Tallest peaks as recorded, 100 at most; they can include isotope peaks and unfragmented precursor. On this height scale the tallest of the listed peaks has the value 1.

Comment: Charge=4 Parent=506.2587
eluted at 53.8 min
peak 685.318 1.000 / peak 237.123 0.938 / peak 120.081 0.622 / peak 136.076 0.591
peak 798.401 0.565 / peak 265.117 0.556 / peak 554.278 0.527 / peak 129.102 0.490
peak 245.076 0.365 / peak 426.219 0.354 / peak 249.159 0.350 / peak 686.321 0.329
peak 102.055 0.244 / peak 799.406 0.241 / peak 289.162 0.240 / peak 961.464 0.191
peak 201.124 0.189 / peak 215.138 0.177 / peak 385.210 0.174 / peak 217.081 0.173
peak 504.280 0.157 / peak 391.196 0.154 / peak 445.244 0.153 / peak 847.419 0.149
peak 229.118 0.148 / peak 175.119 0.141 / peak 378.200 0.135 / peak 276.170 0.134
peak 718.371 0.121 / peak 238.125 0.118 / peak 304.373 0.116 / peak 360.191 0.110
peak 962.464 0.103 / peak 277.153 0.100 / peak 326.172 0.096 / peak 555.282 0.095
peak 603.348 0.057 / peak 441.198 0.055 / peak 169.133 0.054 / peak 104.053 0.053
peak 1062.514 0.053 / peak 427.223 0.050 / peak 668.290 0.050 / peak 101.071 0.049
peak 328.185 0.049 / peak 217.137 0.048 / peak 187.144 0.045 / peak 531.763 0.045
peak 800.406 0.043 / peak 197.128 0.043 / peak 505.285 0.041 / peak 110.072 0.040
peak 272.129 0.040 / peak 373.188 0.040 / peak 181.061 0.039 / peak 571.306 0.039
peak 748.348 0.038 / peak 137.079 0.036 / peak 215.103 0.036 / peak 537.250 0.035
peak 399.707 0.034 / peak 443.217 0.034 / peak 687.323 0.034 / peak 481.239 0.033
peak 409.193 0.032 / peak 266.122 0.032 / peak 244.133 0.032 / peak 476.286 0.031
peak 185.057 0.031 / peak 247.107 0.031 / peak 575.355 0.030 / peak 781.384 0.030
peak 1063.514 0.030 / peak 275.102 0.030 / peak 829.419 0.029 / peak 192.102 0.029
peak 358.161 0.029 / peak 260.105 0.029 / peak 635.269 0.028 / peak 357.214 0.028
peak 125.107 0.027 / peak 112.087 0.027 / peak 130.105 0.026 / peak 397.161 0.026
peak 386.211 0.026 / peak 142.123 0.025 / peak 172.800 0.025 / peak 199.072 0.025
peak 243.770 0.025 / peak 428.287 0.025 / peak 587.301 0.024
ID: FKDLVDELTYIMQHNR, 99%
PTMs: none
Molecular formula: C90H140N24O27S
Monoisotopic mass: 2021.0040 Da
Intensity explained: 85%
Cleavages seen: 14 of 15
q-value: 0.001
Precursor neutral mass: 2021.006 Da
Order not shown by the fragments: F1-K2
Peak labels: 101.07 is immonium Q; 102.06 is immonium E; 104.05 is immonium M; 110.07 is immonium H; 112.09 is immonium R-NH3; 120.08 is immonium F; 136.08 is immonium Y; 137.08 is immonium Y isotope; 175.12 is y_1; 187.14 is int. LT-CO; 197.13 is int. LT-H2O; 201.12 is int. DL-CO; 215.10 is int. VD; 215.14 is int. LT; 217.08 is int. DE-CO; 229.12 is int. DL; 237.12 is int. TY-CO; 238.13 is int. TY-CO isotope; 244.13 is b_4-NH3++; 245.08 is int. DE; 247.11 is int. TY-H2O; 249.16 is int. YI-CO; 260.11 is int. MQ; 265.12 is int. TY; 266.12 is int. QH; 276.17 is b_2; 277.15 is int. YI; 289.16 is y_2; 328.19 is int. DLV; 357.21 is int. KDL; 358.16 is int. DEL; 360.19 is int. LTY-H2O; 373.19 is b_3-H2O; 378.20 is int. LTY; 391.20 is b_3; 399.71 is y_6++; 409.19 is y_3-NH3; 426.22 is y_3; 427.22 is y_3 isotope; 476.29 is a_4; 481.24 is y_7++; 504.28 is b_4; 505.29 is b_4 isotope; 531.76 is y_8++; 537.25 is y_4-NH3; 554.28 is y_4; 555.28 is y_4 isotope; 575.36 is a_5; 603.35 is b_5; 668.29 is y_5-NH3; 685.32 is y_5; 686.32 is y_5 isotope; 687.32 is y_5 2nd isotope; 718.37 is b_6; 798.40 is y_6; 799.41 is y_6 isotope; 800.41 is y_6 2nd isotope; 847.42 is b_7; 961.46 is y_7; 962.46 is y_7 isotope; 1062.51 is y_8; 1063.51 is y_8 isotope

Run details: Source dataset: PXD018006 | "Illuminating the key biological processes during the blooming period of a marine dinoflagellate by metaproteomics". The sample originates from Prorocentrum donghaiense. The sample: material: cells (field phytoplankton); setting: coastal sea, dinoflagellate bloom area; extract: tryptic peptides, high-pH reversed-phase fraction. Peptides were generated by digestion with trypsin. The instrument was Q Exactive HF, and the fragmentation method was HCD.